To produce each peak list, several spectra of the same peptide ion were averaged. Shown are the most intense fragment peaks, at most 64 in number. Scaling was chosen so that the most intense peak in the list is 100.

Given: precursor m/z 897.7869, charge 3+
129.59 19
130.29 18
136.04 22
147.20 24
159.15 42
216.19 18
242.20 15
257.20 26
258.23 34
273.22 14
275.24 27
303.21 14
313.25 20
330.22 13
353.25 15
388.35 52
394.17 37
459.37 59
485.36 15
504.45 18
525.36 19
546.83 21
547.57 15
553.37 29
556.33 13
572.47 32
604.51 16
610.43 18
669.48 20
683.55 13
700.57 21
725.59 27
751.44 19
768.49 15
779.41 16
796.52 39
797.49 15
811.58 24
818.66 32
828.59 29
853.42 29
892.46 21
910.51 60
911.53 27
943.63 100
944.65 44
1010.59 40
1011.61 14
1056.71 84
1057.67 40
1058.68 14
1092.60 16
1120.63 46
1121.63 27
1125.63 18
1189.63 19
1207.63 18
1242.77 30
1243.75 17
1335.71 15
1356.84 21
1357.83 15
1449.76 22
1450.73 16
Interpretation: MGNLHGWGGPLSQNWLDQQLALQK
ID confidence: near certain
Could also be: none in contention
Mods: none; Monoisotopic mass: 2690.3387 Da; Bonds covered: 20 of 23
Peak labels: 147.20 [y1+ +K] | 275.24 [y2+ +Q] | 388.35 [y3+ +L] | 459.37 [y4+ +A] | 572.47 [y5+ +L] | 700.57 [y6+ +Q] | 828.59 [y7+ +Q] | 943.63 [y8+ +D] | 1056.71 [y9+ +L] | 1242.77 [y10+ +W] | 1356.84 [y11+ +N] | 303.21 [b3+ +MGN] | 553.37 [b5+ +LH] | 610.43 [b6+ +G] | 796.52 [b7+ +W] | 853.42 [b8+ +G] | 910.51 [b9+ +G] | 504.45 [b10++ +P] | 1120.63 [b11+ +L] | 1207.63 [b12+ +S] | 604.51 [b12++] | 1335.71 [b13+ +Q] | 1449.76 [b14+ +N] | 725.59 [b14++] | 818.66 [b15++ +W] | 257.20 [y2-H2O+] | 258.23 [y2-NH3+] | 683.55 [y6-NH3+] | 811.58 [y7-NH3+] | 779.41 [b7-NH3+] | 892.46 [b9-H2O+] | 1189.63 [b12-H2O+] | 525.36 [a5+] | 768.49 [a7+] | 1092.60 [a11+] | 159.15 [immonium W] | 797.49 [b7+ isotope] | 911.53 [b9+ isotope] | 944.65 [y8+ isotope] | 1057.67 [y9+ isotope] | 1121.63 [b11+ isotope] | 1243.75 [y10+ isotope] | 1357.83 [y11+ isotope] | 1450.73 [b14+ isotope]

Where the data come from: The sample under study is from Zea mays. Which fragmentation method? HCD. Low-resolution MS/MS; allow 0.5 m/z on fragment masses.